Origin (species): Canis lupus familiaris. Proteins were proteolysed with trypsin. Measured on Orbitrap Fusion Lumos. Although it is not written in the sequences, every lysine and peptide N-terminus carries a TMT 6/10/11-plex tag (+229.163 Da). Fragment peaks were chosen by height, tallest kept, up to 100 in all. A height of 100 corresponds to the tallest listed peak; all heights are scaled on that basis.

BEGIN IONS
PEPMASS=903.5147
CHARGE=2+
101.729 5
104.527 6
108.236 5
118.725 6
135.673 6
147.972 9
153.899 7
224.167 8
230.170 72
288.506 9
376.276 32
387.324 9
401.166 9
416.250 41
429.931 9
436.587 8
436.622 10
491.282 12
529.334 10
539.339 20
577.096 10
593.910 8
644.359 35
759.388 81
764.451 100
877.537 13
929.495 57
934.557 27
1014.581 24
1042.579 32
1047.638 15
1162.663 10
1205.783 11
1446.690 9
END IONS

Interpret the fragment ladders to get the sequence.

From precursor m/z 903.5147 and charge 2+, the neutral mass comes to 1805.015 Da.

y series read C-terminus first; origin at water plus a proton (19.018):
y1 376.276: +357.258 = K(+229.16)
y2 539.339: +163.063 = Y
y4 764.451: +225.112 = perhaps P + Q (order unknown)
y5 877.537: +113.086 = L/I
y6 934.557: +57.020 = G
y7 1047.638: +113.081 = L/I
y8 1162.663: +115.025 = D
Between the last y ion and the whole peptide (MH+): 643.36 = residues not identified by this step

b-ion ladder, read starting at the N-terminus, from a single proton (1.007):
b1 416.250: +415.243 = W with the terminal +229.16
b2 529.334: +113.084 = L/I
b3 644.359: +115.025 = D
b4 759.388: +115.029 = D
b6 929.495: +170.107 = perhaps A + V, or G + L/I (order unknown)
b7 1042.579: +113.084 = L/I

Reading, N- to C-terminus: WLDDLGL{225.112}YK (unresolved stretches are given as masses). L is written for L/I.

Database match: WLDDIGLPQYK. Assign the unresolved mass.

225.112 = PQ (calculated 225.111)
Whole peptide: calculated 1805.013 Da, measured 1805.015.

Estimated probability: 99%
Fragment matches:
764.451	y4
759.388	b4
230.170	cleaved tag
929.495	b6
416.250	b1
644.359	b3
1042.579	b7
376.276	y1
934.557	y6
1014.581	a7
539.339	y2
1047.638	y7
877.537	y5
1162.663	y8
529.334	b2
401.166	internal-DDIG